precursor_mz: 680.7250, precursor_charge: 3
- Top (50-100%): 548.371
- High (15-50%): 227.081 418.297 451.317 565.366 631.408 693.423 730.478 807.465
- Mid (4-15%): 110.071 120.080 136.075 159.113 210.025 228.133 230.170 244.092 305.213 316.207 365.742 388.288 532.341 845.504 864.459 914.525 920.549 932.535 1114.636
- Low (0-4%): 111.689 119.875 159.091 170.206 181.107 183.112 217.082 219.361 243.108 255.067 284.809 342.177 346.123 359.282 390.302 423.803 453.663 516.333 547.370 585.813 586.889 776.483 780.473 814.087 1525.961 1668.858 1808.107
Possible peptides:
#1 (+304.21)-IFQNINETDLPK(+304.21), probability 0.99
Modified residues: a TMTpro tag on the N-terminus and a TMTpro tag on K12
Chemical formula: C80[13C]14H152N18[15N]4O27
Bond coverage: 8 of 11
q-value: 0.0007
Annotated peaks: 548.371 (y2+); 807.465 (b4+); 418.297 (b1+); 693.423 (b3+); 565.366 (b2+); 451.317 (y1+); 305.213 (intact tag); 120.080 (imm. F); 244.092 (internal NE); 920.549 (b5+); 228.133 (internal NI); 243.108 (internal QN); 390.302 (a1+); 342.177 (internal NIN); 346.123 (internal ETD); 776.483 (y4+); 217.082 (internal TD)

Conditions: Enzyme: trypsin. Mass spectrometer: Orbitrap Exploris 480. The software merged each recognised isotope cluster into one peak at charge 1.